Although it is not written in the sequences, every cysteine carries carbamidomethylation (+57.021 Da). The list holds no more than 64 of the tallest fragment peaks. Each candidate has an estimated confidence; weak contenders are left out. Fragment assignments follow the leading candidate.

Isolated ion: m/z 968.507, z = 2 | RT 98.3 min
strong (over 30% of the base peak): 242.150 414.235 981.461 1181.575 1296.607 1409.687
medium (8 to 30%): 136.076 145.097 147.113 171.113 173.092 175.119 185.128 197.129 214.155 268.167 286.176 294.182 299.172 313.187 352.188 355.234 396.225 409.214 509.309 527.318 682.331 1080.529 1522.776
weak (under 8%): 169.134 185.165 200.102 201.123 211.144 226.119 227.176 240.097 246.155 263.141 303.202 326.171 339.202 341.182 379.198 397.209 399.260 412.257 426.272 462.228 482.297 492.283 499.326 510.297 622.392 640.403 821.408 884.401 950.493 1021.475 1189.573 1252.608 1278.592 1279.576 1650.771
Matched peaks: 175.119 [y_1]; 246.155 [y_2]; 682.331 [y_5]; 884.401 [y_7]; 981.461 [y_8]; 1080.529 [y_9]; 1181.575 [y_10]; 1296.607 [y_11]; 1409.687 [y_12]; 1522.776 [y_13]; 173.092 [b_2]; 286.176 [b_3]; 414.235 [b_4]; 527.318 [b_5]; 640.403 [b_6]; 1278.592 [y_11-H2O]; 1279.576 [y_11-NH3]; 268.167 [b_3-H2O]; 396.225 [b_4-H2O]; 397.209 [b_4-NH3]; 509.309 [b_5-H2O]; 510.297 [b_5-NH3]; 622.392 [b_6-H2O]; 145.097 [a_2]; 499.326 [a_5]; 169.134 [internal-VP-CO]; 185.128 [internal-AL]; 197.129 [internal-VP]; 201.123 [internal-TV]; 214.155 [internal-LQ-CO]; 227.176 [internal-LL]; 242.150 [internal-LQ]; 313.187 [internal-ALQ]; 355.234 [internal-LQL]; 426.272 [internal-ALQL]; 136.076 [immonium Y]
Plausible peptides:
1. TALQLLN[Deamidated]TVPAMSWYAR - 99%
Modifications: deamidation on N7
Molecular formula: C88H138N22O25S
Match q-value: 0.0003
Source protein: arsenite-transporting ATPase (MXAN_4294, Q1D4F4)
Location: 143-159
Protein's organism: Myxococcus xanthus
Order not fixed by the main ion series: T1-A2, A11-M12, S13-Y15

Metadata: Origin (species): Myxococcus xanthus DK 1622. Proteolysis was carried out with trypsin. Mass spectrometer: Q Exactive.